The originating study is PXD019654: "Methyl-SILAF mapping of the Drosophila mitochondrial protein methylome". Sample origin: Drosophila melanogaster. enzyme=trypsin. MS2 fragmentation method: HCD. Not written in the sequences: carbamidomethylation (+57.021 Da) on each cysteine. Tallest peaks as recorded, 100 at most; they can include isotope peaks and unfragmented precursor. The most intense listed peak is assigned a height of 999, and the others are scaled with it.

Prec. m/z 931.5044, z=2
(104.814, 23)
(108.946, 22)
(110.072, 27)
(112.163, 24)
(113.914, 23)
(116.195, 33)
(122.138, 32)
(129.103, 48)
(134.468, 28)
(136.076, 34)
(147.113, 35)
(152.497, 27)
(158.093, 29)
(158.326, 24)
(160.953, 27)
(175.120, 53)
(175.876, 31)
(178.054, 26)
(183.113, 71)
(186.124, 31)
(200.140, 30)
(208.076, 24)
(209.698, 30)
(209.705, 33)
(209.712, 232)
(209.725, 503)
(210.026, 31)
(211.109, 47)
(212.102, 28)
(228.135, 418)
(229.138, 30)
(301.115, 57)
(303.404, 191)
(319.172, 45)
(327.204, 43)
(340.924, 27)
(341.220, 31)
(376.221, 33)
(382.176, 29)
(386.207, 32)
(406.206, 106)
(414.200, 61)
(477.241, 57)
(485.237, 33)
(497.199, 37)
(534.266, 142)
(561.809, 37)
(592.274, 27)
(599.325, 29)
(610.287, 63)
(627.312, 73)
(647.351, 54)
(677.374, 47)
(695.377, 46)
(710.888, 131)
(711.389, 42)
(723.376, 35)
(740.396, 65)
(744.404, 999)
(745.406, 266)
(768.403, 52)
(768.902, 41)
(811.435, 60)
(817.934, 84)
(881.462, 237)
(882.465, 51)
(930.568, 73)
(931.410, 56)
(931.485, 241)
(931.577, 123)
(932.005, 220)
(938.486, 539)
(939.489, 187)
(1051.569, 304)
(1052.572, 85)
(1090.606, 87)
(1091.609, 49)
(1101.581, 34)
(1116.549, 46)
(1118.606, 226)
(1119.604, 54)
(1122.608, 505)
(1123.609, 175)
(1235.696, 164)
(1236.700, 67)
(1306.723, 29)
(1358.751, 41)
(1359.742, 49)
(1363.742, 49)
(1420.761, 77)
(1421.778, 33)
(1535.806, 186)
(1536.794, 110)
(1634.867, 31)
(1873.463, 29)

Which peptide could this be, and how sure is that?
{"LNVN[+0.9840]GGAIALGHPLGASGSR": "99%"}

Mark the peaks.
y_1 +R (175.120) | y_3 +GS (319.172) | y_4 +S (406.206) | y_5 +A (477.241) | y_6 +G (534.266) | y_7 +L (647.351) | y_8 +P (744.404) | y_9 +H (881.462) | y_10 +G (938.486) | y_11 +L (1051.569) | y_12 +A (1122.608) | y_12^2 (561.809) | y_13 +I (1235.696) | y_14 +A (1306.723) | y_15 +G (1363.742) | y_16 +G (1420.761) | y_16^2 (710.888) | y_17 +N[+0.9840] (1535.806) | y_17^2 (768.403) | y_18 +V (1634.867) | y_18^2 (817.934) | b_2 +LN (228.135) | b_3 +V (327.204) | b_7 (627.312) | b_8 +I (740.396) | b_9 +A (811.435) | b_12 +LGH (1118.606) | y_1-NH3 (158.093) | b_2-NH3 (211.109) | b_7-NH3 (610.287) | b_8-NH3 (723.376) | b_12-NH3 (1101.581) | b_13-H2O^2 (599.325) | a_2 (200.140) | a_12 (1090.606) | int. N[+0.9840]GGA (301.115) | immonium H (110.072) | b_2 13C (229.138) | y_16^2 13C (711.389) | y_8 13C (745.406) | y_17^2 13C (768.902) | y_9 13C (882.465) | y_10 13C (939.489) | y_11 13C (1052.572) | a_12 13C (1091.609) | b_12 13C (1119.604) | y_12 13C (1123.609) | y_13 13C (1236.700)